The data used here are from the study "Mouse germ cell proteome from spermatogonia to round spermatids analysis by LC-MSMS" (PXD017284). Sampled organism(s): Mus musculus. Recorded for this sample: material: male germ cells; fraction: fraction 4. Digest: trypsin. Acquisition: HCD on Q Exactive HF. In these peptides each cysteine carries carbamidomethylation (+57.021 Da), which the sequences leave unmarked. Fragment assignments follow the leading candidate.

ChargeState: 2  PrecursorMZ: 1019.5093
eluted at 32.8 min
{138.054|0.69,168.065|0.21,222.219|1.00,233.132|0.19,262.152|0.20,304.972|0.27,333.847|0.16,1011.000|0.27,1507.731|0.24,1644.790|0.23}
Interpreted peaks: y2 +SR at 262.152, y14 at 1507.731, y15 +H at 1644.790, precursor-NH3 2+ at 1011.000
Proposed peptides: {"KAGHHQTAYNALLNAGESR": "60%"}
Measured neutral mass: 2037.004 Da